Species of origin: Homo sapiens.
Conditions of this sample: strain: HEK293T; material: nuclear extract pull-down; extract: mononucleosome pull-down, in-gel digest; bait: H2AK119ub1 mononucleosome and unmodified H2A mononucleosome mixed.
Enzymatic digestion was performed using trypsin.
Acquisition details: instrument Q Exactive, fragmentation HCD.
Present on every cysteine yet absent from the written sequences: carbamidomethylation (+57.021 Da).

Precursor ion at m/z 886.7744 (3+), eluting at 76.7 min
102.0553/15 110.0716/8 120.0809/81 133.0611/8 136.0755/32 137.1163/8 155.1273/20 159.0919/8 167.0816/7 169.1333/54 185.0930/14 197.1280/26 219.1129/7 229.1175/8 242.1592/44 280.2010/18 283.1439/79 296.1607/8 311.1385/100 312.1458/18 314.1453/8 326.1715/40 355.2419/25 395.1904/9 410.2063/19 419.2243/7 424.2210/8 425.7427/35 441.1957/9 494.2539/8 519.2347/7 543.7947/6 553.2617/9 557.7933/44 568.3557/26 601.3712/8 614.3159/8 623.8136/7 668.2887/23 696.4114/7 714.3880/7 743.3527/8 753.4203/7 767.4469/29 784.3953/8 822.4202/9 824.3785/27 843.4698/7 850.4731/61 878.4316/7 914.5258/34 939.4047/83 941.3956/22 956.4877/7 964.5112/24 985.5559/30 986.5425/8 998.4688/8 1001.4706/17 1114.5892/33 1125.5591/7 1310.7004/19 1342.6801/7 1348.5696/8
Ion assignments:
- 102.0553: imm E
- 120.0809: imm F
- 136.0755: imm Y
- 137.1163: y1-H2O
- 155.1273: y1
- 169.1333: internal-VP-CO
- 197.1280: internal-VP
- 219.1129: internal-AF
- 229.1175: internal-VE
- 242.1592: y2
- 283.1439: a2
- 296.1607: internal-PPT
- 311.1385: b2
- 314.1453: internal-AQN
- 326.1715: internal-PVE
- 355.2419: y3
- 410.2063: b3
- 424.2210: internal-PPTQ
- 441.1957: internal-DPVE
- 553.2617: internal-PPTQE
- 557.7933: y10++
- 568.3557: y5
- 668.2887: internal-PPTQED
- 696.4114: y6
- 767.4469: y7
- 914.5258: y8
- 985.5559: y9
- 1114.5892: y10
- 1310.7004: y12
Leading candidate: FYVPPTQEDGVDPVEAFAQNVLSK(+8.01) - 0.99
Modified residues: a heavy SILAC label on K24; Elemental formula: C115[13C]6H180N26[15N]2O39; Calculated mass: 2657.3104 Da; Mass error: -3.4 ppm; From protein: FACT complex subunit SSRP1 (SSRP1, Q08945); Residues: 165-188; Precursor neutral mass: 2657.301 Da; Stretches of unproven order: F1-Y2, P4-D12, P13-V14, N20-V21